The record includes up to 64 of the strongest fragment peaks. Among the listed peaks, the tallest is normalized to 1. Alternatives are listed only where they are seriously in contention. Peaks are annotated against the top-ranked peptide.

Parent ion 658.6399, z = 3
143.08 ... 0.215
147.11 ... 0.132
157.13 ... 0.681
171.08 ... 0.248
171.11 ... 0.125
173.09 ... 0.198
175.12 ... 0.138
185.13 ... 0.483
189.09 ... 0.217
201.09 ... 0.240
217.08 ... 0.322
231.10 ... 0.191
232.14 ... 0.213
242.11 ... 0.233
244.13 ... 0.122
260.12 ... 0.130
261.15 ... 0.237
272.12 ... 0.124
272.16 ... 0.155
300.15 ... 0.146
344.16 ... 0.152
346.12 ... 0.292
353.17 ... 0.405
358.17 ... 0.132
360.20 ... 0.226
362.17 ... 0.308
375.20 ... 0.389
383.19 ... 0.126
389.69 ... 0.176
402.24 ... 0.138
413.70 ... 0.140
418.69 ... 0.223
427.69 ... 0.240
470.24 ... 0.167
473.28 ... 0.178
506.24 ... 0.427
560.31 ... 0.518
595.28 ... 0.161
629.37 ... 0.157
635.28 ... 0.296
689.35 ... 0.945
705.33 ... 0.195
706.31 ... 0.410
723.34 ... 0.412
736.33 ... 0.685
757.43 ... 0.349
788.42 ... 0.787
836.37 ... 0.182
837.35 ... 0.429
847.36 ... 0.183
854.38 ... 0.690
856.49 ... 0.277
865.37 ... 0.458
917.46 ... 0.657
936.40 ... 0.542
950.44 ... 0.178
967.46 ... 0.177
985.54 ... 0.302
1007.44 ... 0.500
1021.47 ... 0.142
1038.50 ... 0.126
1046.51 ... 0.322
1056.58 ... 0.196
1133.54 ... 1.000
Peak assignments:
* 147.11 = y1
* 261.15 = y2
* 375.20 = y3
* 506.24 = y4
* 635.28 = y5
* 736.33 = y6
* 865.37 = y7
* 936.40 = y8
* 1007.44 = y9
* 595.28 = b5
* 723.34 = b6
* 362.17 = b6++
* 854.38 = b7
* 427.69 = b7++
* 967.46 = b8
* 1038.50 = b9
* 244.13 = y2-NH3
* 358.17 = y3-NH3
* 847.36 = y7-H2O
* 705.33 = b6-H2O
* 706.31 = b6-NH3
* 353.17 = b6-H2O++
* 836.37 = b7-H2O
* 837.35 = b7-NH3
* 418.69 = b7-H2O++
* 950.44 = b8-NH3
* 1021.47 = b9-NH3
* 143.08 = int. AA
* 157.13 = int. LA-CO
* 173.09 = int. AE-CO
* 185.13 = int. LA
* 201.09 = int. AE
* 231.10 = int. ET
* 272.12 = int. AAE
Leading candidate: QELHSQMLAAETEMNNK
Estimated confidence: near certain, 99%
Molecular formula: C80H132N24O30S2 | Backbone bonds with an ion: 12 of 16 | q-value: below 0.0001 | Source protein: Kinectin 1 (KTN1, A0A671USX8) | Residues whose order the peaks leave open: Q1-S5

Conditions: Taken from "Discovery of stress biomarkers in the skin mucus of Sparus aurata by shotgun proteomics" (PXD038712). Sample source (organism): Sparus aurata. The protease used was trypsin. What were the spectra measured on? Q Exactive.